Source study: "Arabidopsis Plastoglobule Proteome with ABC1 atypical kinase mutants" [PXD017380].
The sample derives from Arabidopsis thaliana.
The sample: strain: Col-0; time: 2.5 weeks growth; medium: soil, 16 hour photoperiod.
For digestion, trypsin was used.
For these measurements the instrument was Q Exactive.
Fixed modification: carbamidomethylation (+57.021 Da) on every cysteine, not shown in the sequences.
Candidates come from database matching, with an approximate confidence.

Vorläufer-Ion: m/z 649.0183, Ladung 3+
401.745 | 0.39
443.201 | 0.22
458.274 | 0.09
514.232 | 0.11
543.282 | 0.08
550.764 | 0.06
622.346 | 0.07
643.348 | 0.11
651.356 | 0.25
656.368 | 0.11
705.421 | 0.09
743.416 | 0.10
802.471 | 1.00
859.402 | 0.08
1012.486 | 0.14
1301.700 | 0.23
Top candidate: QAIM[+15.9949]AIGVDDIPSKETLK - very likely, 90%
Modified residues: oxidation on M4 | Chemical formula: C84H145N21O29S | Mass error: +4.8 ppm | Matched intensity: 93% | Residues the ladder does not order: Q1-M4, A5-I6, G7-D10, S13-K18
Fragment annotation:
| m/z | ion |
|---|---|
| 802.471 | y7 |
| 401.745 | y7 2+ |
| 651.356 | y12 2+ |
| 1301.700 | y12 |
| 443.201 | b4-NH3 |
| 1012.486 | b10-H2O |
| 656.368 | int PSKETL |
| 514.232 | b5-NH3 |
| 643.348 | prec-NH3 3+ |
| 743.416 | y14 2+ |
| 458.274 | y8 2+ |
| 705.421 | y6 |
| 543.282 | int PSKET |